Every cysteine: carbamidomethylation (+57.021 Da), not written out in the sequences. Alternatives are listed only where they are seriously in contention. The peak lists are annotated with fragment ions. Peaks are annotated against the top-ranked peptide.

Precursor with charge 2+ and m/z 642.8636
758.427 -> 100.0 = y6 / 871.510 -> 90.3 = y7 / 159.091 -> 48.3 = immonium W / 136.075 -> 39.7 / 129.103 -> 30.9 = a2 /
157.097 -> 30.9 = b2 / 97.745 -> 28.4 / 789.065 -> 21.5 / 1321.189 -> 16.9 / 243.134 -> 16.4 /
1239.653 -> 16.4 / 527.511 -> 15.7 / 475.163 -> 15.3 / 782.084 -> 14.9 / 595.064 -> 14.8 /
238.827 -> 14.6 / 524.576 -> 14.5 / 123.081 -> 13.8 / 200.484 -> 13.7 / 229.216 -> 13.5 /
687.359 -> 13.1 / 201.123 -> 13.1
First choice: VGAWIGWQIVR
Estimated probability: 90%
PTMs: none; Molecular formula: C62H93N17O13; Calculated mass: 1283.7139 Da; Intensity explained: 50%; Bond coverage: 3 of 10; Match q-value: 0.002; Precursor neutral mass: 1283.713 Da; Order taken from the database: V1-G2, A3-W4, G6-R11

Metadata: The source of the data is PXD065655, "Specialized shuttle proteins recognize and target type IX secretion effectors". The sample material stems from Flavobacterium johnsoniae. Sample conditions: strain: CJ1827 (streptomycin-resistant derivative of ATCC 17061); material: cell lysate; medium: Casitone Yeast Extract (CYE); extract: anti-GFP co-immunoprecipitation after DSSO cross-linking. Digest: trypsin. Mass spectrometer: Q Exactive Plus. The peak lists were processed by MaxQuant, which moves fragments of known charge to their 1+ m/z.